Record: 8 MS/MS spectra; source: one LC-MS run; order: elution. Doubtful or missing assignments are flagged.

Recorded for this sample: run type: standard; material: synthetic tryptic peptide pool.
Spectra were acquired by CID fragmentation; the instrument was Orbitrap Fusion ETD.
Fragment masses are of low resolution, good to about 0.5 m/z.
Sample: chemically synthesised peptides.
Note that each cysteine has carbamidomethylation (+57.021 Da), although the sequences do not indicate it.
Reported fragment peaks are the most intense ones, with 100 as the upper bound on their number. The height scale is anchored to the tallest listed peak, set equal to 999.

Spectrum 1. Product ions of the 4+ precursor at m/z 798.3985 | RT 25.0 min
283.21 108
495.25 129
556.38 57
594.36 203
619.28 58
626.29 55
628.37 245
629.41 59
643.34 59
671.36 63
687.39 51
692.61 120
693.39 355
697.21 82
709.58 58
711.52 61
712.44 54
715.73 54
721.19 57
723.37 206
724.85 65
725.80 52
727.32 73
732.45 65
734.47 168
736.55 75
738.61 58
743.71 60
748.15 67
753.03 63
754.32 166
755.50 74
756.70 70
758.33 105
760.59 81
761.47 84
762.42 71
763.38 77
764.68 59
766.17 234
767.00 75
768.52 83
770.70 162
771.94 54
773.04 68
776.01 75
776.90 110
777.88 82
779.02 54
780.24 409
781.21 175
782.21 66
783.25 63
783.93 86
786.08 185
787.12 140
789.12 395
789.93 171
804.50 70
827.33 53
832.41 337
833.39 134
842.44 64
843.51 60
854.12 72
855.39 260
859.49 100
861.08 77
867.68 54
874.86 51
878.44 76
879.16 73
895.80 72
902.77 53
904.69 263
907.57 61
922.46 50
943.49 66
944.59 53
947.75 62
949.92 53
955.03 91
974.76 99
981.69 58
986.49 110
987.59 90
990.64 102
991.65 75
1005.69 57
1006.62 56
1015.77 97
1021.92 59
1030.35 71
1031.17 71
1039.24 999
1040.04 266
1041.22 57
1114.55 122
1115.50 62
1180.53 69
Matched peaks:
842.44  y9+
761.47  y16++
904.69  y19++
990.64  y21++
1039.24  y22++
693.39  y22+++
855.39  y27+++
628.37  b6+
832.41  b8+
986.49  b10+
1114.55  b11+
692.61  b14++
783.93  b24+++
1015.77  b32+++
495.25  b5-H2O+
629.41  b6+ isotope
833.39  b8+ isotope
1115.50  b11+ isotope
Hits:
1. GERGLDGFPGKPGDTGQQGRPGPSGVAGPQGEK | 0.99
Chemical formula: C134H212N44O47; Calculated mass: 3189.5552 Da; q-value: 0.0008

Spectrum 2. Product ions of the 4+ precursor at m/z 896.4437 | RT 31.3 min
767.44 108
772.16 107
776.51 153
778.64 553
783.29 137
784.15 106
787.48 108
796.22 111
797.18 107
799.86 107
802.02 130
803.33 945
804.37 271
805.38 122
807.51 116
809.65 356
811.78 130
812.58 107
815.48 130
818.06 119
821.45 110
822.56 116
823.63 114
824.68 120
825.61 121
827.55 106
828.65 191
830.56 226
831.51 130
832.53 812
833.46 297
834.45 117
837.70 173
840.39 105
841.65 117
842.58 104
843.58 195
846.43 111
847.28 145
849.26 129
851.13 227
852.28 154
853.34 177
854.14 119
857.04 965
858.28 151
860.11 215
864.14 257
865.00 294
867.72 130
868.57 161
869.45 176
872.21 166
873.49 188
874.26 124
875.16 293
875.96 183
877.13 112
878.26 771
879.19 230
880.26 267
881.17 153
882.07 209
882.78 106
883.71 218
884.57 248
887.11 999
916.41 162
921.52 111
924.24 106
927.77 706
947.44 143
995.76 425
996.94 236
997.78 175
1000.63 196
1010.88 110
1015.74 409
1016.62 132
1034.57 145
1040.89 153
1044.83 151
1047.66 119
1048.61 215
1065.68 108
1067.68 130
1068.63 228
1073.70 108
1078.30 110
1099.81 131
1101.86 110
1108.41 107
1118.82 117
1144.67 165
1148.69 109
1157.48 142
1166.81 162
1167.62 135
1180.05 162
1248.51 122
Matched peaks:
803.33  y8+
916.41  y9+
1157.48  y12+
1000.63  y20++
809.65  b25+++
857.04  b27+++
927.77  b29+++
1015.74  y10+ or b21++
804.37  y8+ isotope
Hits:
1. GADHTASASLQSVAGTEPGRHPQAVAAVLPAGGCGER | 0.85
2. EALARQSLESYLSDYEEEPAEALALEAAVLEAT with an M+1 precursor | 0.05
The fragments do not clearly separate these candidates.
Chemical formula: C148H240N50O52S; Calculated mass: 3581.7393 Da; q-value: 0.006

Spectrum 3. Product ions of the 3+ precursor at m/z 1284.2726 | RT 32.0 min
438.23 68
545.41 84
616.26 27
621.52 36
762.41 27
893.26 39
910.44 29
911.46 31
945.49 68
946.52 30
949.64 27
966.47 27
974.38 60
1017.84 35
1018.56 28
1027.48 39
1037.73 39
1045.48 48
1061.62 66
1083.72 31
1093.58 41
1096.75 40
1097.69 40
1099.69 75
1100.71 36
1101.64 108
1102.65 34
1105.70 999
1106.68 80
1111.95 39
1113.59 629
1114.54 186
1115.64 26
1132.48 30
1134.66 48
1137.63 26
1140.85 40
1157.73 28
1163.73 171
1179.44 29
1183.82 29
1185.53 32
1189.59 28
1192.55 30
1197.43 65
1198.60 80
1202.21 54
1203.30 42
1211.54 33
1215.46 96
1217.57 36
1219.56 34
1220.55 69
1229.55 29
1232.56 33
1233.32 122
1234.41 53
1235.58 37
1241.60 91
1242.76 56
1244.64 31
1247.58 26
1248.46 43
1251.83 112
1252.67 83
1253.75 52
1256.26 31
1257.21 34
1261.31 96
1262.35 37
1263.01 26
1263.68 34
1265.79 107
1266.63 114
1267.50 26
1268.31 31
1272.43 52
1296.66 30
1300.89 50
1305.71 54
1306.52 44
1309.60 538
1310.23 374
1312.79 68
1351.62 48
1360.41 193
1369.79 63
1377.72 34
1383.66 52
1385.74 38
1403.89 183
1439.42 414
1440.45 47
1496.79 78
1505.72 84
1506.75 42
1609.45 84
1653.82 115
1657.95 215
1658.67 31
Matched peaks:
545.41  y5+
945.49  y9+
1113.59  y11+
1241.60  y12+
1312.79  y13+
1383.66  y14+
1061.62  y20++
1232.56  y24++
1261.31  y25++
1309.60  y26++
1360.41  y27++
1403.89  y28++
1439.42  y29++
1609.45  y32++
1657.95  y33++
1105.70  y33+++
1163.73  y35+++
974.38  b9+
1045.48  b10+
1132.48  b11+
1233.32  b12+
1658.67  b17+
1305.71  b26++
1653.82  b33++
1215.46  b12-H2O+
946.52  y9+ isotope
1114.54  y11+ isotope
1242.76  y12+ isotope
Hits:
1. SCDSSPPQDASTPGPSSASHLCQLAAKPAPSTDSVALR | 0.99
Chemical formula: C158H256N48O60S2; Calculated mass: 3849.7898 Da; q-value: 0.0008

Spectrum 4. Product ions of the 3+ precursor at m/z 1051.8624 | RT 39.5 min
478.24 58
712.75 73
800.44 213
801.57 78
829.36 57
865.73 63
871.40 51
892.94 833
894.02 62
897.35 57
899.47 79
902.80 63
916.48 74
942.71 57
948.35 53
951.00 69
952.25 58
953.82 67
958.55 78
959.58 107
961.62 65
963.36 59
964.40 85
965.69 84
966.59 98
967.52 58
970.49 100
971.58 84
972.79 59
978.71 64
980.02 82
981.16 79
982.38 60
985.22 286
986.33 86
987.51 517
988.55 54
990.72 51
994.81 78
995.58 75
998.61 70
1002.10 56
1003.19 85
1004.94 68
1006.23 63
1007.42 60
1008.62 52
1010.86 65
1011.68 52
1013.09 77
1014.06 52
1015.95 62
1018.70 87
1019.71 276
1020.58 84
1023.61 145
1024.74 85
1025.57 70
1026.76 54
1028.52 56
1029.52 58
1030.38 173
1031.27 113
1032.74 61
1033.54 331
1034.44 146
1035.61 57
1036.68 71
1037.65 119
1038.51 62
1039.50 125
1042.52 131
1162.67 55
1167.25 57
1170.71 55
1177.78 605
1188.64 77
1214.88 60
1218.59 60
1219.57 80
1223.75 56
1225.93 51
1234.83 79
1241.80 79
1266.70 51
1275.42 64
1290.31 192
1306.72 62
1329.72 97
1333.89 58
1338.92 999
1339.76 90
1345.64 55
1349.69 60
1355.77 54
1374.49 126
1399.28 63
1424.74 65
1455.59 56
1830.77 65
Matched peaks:
899.47  y9+
998.61  y10+
1424.74  y16+
1177.78  y24++
1241.80  y26++
1290.31  y27++
1338.92  y28++
892.94  y28+++
1374.49  y29++
959.58  y30+++
478.24  b4+
800.44  b8+
897.35  b9+
942.71  b18++
1037.65  y11-H2O+
1329.72  y28-H2O++
1219.57  b25-NH3++ or b25-H2O++
801.57  b8+ isotope
Hits:
1. MFQAPPGAPPPHPQLYPGGTGGVLSGPPM[Oxidation]GPK | 0.85
Chemical formula: C144H217N37O39S2; Calculated mass: 3152.5576 Da; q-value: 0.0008

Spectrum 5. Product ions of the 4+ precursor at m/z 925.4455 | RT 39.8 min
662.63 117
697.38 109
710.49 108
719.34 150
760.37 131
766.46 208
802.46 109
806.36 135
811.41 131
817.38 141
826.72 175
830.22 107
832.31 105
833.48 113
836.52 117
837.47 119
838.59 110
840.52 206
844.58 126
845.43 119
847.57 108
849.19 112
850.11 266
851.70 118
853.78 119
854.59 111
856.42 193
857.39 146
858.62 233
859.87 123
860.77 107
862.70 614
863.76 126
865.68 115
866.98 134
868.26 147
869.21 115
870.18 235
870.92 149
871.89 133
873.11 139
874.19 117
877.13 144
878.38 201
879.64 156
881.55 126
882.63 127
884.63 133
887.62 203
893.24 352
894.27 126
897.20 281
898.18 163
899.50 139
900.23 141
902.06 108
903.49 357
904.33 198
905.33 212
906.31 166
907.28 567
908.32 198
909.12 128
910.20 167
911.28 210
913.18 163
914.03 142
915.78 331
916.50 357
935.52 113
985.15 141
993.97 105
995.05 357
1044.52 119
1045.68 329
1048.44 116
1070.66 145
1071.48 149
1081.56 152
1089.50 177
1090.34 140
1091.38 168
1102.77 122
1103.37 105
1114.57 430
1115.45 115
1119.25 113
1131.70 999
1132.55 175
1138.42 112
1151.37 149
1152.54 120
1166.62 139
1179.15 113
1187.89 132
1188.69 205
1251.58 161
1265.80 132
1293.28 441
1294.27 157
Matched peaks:
806.36  y6+
935.52  y7+
1048.44  y8+
995.05  y16++
1045.68  y17++
1131.70  y19++
1293.28  y22++
862.70  y22+++
1114.57  b10+
1119.25  b21++
1115.45  b10+ isotope
Hits:
1. AGLRNESEQEPLLGDTPGSREWDILETEEHYK | 0.90
Chemical formula: C159H244N44O58; Calculated mass: 3697.7496 Da; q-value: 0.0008

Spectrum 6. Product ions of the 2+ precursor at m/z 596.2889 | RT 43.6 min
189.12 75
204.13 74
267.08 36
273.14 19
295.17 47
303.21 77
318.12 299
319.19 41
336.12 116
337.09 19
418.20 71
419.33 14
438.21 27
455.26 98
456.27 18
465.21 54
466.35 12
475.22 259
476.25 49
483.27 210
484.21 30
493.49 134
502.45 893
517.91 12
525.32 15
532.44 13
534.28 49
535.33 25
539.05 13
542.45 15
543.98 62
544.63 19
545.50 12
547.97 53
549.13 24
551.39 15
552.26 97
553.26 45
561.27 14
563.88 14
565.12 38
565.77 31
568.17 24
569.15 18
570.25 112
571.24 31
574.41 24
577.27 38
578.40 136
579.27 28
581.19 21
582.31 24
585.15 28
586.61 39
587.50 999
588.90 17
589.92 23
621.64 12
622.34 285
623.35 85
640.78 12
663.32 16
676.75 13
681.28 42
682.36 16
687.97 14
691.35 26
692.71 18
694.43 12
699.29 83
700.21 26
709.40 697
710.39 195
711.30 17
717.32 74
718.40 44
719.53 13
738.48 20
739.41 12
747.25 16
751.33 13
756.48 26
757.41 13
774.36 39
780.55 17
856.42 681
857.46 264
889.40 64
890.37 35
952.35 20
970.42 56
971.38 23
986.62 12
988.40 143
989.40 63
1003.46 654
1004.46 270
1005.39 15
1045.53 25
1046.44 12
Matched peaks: no assignments
Hits: no reliable match

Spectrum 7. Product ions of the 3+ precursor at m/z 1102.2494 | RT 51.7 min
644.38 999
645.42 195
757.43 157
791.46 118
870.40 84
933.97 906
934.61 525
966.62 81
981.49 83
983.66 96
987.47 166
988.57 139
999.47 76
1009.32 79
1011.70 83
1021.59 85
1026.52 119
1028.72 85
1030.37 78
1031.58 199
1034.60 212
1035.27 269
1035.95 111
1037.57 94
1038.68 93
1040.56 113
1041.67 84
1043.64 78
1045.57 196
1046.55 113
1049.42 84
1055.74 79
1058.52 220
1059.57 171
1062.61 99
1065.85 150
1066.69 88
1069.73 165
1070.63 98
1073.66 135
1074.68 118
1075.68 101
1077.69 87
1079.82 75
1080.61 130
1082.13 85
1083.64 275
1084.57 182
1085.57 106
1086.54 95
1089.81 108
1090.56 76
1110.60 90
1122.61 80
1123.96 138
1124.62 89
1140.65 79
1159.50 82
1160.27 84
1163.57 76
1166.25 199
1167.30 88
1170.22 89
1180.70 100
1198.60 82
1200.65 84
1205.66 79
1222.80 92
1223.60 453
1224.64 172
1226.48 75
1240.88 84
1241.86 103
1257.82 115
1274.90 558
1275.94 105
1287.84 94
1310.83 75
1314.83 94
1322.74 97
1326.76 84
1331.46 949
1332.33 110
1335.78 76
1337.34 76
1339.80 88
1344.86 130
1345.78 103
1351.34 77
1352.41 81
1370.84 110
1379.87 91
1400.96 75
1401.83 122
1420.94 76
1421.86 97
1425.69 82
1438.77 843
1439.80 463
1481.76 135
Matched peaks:
644.38  y6+
757.43  y7+
1085.57  y10+
933.97  y19++
983.66  y20++
1159.50  y24++
1257.82  y26++
791.46  b7+
987.47  b9+
1058.52  b10+
1226.48  b12+
1339.80  b13+
1438.77  b14+
1110.60  b23++
1274.90  b26++
1331.46  b27++
1379.87  b28++
981.49  y9-NH3+
870.40  y8+ or b8-H2O+
645.42  y6+ isotope
1059.57  b10+ isotope
1439.80  b14+ isotope
Hits:
1. EEPPLPQPVAPALVPPAGGDSTVSQLIPGSEVR | 0.90
Chemical formula: C147H238N38O48; Calculated mass: 3303.7351 Da; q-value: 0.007

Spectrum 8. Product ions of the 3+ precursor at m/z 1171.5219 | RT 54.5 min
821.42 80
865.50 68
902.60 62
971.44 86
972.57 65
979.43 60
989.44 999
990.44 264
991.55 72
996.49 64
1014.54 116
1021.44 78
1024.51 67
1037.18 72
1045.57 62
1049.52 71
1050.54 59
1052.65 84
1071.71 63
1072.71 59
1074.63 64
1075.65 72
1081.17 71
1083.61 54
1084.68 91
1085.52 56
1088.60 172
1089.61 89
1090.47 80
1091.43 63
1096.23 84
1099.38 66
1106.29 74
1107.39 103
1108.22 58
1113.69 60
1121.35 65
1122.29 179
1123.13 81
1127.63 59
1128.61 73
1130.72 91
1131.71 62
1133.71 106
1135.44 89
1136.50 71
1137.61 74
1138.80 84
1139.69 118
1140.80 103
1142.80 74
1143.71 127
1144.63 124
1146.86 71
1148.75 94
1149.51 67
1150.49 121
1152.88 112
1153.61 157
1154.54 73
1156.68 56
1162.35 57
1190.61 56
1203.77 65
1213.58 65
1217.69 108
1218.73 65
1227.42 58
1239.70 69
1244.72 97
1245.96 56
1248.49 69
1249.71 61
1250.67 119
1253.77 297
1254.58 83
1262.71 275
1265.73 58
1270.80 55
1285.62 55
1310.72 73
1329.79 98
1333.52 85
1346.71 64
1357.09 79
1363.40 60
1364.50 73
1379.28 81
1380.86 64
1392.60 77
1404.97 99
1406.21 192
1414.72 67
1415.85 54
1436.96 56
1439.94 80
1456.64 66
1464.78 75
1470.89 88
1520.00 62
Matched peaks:
821.42  y7+
989.44  y9+
1088.60  y10+
1217.69  y11+
1014.54  b9+
1333.52  b12+
1464.78  b13+
1148.75  b20++
1262.71  b22++
971.44  y9-H2O+
1253.77  b22-H2O++
990.44  y9+ isotope
1089.61  y10+ isotope
Hits:
1. DEKENLATLFGDMEDLTDEEEVPASQSTENR | 0.90
Chemical formula: C144H226N38O62S; Calculated mass: 3511.5420 Da; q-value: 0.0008